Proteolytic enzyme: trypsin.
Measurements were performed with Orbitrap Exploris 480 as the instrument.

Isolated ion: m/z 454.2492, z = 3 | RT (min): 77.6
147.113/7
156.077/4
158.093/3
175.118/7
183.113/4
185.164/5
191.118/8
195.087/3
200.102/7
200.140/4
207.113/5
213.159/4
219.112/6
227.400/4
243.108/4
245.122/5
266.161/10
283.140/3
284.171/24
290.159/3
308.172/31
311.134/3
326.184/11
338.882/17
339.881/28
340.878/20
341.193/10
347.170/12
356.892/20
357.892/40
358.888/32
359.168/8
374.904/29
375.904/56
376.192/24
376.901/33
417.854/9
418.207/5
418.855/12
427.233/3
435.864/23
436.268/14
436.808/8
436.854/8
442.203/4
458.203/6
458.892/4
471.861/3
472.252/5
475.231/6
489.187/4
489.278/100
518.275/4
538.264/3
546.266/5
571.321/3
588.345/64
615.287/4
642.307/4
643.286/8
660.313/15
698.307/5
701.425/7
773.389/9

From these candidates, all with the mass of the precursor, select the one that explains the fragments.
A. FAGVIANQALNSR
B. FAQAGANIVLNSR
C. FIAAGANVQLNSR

B fits best.

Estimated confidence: 0.99
Peak identities: y1-NH3 158.093, y1 175.118, a2 191.118, internal AGA 200.102, b2 219.112, internal GAN 243.108, y2-NH3 245.122, b3 347.170, y3-NH3 359.168, y3 376.192, b4 418.207, b5-NH3 458.203, y4-NH3 472.252, b5 475.231, y4 489.278, b6 546.266, y5-NH3 571.321, y5 588.345, b7-H2O 642.307, b7-NH3 643.286, b7 660.313, y6 701.425, b8 773.389